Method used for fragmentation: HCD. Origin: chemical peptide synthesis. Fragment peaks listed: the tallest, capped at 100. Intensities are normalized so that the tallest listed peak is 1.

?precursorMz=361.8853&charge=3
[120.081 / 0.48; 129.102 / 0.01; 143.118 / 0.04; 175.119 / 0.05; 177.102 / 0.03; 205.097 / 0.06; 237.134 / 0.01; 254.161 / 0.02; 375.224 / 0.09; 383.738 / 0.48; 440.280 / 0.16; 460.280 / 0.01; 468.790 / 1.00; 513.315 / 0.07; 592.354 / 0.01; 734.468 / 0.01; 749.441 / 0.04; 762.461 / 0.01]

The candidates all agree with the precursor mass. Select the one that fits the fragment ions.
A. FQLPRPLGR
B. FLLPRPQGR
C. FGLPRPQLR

C, namely FGLPRPQLR. The b and y ions that match come to 2 for A, 2 for B and 6 for C.

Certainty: confident
Fragment ions:
m/z 120.081: F immonium
m/z 175.119: y1+
m/z 177.102: a2+
m/z 205.097: b2+
m/z 254.161: PR internal
m/z 375.224: y6-NH3++
m/z 383.738: y6++
m/z 440.280: y7++
m/z 460.280: y8-NH3++
m/z 468.790: y8++
m/z 513.315: y4+
m/z 592.354: PRPQL internal
m/z 749.441: y6-NH3+